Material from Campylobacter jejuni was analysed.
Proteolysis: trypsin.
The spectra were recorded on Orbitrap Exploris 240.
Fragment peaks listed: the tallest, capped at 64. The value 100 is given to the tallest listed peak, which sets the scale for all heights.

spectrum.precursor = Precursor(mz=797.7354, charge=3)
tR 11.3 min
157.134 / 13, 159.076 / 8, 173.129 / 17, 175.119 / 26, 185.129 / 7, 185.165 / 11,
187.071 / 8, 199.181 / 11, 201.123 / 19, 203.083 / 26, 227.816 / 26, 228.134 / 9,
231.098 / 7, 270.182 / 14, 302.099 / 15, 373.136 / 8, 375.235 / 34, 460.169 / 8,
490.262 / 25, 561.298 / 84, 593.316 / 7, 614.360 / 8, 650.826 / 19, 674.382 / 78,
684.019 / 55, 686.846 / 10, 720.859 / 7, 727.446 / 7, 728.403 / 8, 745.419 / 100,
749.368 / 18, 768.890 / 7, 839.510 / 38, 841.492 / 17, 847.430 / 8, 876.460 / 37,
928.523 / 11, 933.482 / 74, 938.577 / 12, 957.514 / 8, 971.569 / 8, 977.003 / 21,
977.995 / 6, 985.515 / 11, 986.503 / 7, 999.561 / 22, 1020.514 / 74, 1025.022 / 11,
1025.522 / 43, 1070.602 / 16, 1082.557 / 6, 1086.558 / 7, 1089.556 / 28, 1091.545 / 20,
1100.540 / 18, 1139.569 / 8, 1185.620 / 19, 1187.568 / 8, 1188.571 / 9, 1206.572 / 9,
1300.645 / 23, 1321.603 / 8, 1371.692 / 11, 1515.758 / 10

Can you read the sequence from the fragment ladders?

Neutral mass 2390.184 Da (precursor m/z 797.7354, 3+).

With water plus a proton (19.018) as the starting point, the y ladder from the C-terminus reads:
y1 175.119: +156.101 = R
y3 375.235: +200.116 = a gap (could be L/I + S, or T + V, in either order)
y4 490.262: +115.027 = D
y5 561.298: +71.036 = A
y6 674.382: +113.084 = L/I
y7 745.419: +71.037 = A
y8 876.460: +131.041 = M
y9 933.482: +57.022 = G
y10 1020.514: +87.032 = S
y11 1091.545: +71.031 = A
y12 1206.572: +115.027 = D
y13 1321.603: +115.031 = D
Subtract the last y ion from the whole peptide (MH+): 1069.59 = a gap (residues unknown)

b series read N-terminus first; origin at a proton (1.007):
b2 201.123: +200.116 = a gap (could be L/I + S, or T + V, in either order)
b? 614.360: +413.237 = a gap (residues unknown)
b? 727.446: +113.086 = L/I
b? 841.492: +114.046 = N
b? 928.523: +87.031 = S
b? 999.561: +71.038 = A
b? 1070.602: +71.041 = A
b? 1185.620: +115.018 = D
b? 1300.645: +115.025 = D
b? 1371.692: +71.047 = A
b? 1515.758: +144.066 = a gap (could be G + S, in either order)

Together the steps give [200.116][413.237]LNSAADDASGMALAD[200.116]R, with each open stretch written as its mass. Mass does not tell L from I, so L stands for either.

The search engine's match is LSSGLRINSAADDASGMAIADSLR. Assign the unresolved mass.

200.116 Da is LS, whose residues add up to 200.116.
413.237 Da is SGLR, whose residues add up to 413.239.
200.116 Da is SL, whose residues add up to 200.116.
Its calculated mass is 2390.186 Da, and the precursor gives 2390.184.

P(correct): 99%
Assignments:
* 175.119 = y1
* 375.235 = y3
* 490.262 = y4
* 561.298 = y5
* 674.382 = y6
* 745.419 = y7
* 876.460 = y8
* 933.482 = y9
* 1020.514 = y10
* 1091.545 = y11
* 1206.572 = y12
* 1321.603 = y13
* 1139.569 = y23 2+
* 201.123 = b2
* 614.360 = b6
* 727.446 = b7
* 841.492 = b8
* 928.523 = b9
* 999.561 = b10
* 1070.602 = b11
* 1185.620 = b12
* 593.316 = b12 2+
* 1300.645 = b13
* 650.826 = b13 2+
* 1371.692 = b14
* 1515.758 = b16
* 728.403 = y7-NH3
* 1188.571 = y12-H2O
* 720.859 = b15-H2O 2+
* 749.368 = b16-H2O 2+
* 1100.540 = b23-NH3 2+
* 173.129 = a2
* 971.569 = a10
* 157.134 = internal AI-CO
* 159.076 = internal SA
* 185.129 = internal AI
* 187.071 = internal AD
* 228.134 = internal IN
* 302.099 = internal ADD
* 373.136 = internal AADD